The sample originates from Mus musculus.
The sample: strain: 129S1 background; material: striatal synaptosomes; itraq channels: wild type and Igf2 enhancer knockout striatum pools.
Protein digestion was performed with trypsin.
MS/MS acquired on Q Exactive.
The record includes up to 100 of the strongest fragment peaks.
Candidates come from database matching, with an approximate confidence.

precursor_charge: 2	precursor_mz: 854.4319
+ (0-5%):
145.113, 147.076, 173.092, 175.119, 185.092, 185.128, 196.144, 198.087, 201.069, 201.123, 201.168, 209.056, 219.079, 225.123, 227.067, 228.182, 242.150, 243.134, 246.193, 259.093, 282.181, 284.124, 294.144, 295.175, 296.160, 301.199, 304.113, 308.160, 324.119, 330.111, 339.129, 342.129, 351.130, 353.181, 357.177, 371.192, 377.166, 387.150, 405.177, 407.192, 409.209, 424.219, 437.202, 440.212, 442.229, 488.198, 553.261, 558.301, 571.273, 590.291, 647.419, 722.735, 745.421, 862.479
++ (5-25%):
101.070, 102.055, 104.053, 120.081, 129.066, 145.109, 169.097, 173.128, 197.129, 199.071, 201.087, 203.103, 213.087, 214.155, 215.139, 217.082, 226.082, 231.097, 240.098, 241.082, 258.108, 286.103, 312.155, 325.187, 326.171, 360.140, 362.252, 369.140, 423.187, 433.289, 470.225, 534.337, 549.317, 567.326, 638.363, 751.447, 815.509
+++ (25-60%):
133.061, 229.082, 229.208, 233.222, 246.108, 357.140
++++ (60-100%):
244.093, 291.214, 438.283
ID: [Acetyl]-ADQLTEEQIAEFK[iTRAQ4plex]
Reliability: 0.99
PTMs: acetylation on the N-terminus and an iTRAQ 4-plex tag on K13
Chemical formula: C72[13C]3H118N17[15N]O27
Monoisotopic mass: 1706.8485 Da
Mass error: +0.4 ppm
Matched intensity: 35%
Cleavages seen: 9 of 12
Precursor neutral mass: 1706.849 Da
Ions assigned:
- y(2), 438.28
- y(1), 291.21
- b(2), 229.08
- b(3), 357.14
- y(4), 638.36
- y(3)-H2O, 549.32
- y(3), 567.33
- intact tag, 145.11
- imm(E), 102.06
- internal-EEQ-H2O, 369.14
- imm(Q), 101.07
- a(2), 201.09
- b(4), 470.23
- imm(F), 120.08
- y(5), 751.45
- internal-TEE, 360.14
- internal-EQI-H2O, 353.18
- b(5)-H2O, 553.26
- internal-EQI, 371.19
- internal-TEE-H2O, 342.13
- b(3)-H2O, 339.13
- internal-TEEQ, 488.20
- internal-DQL, 357.18
- internal-EEQ, 387.15
- y(6)-NH3, 862.48
- b(5), 571.27
- a(4), 442.23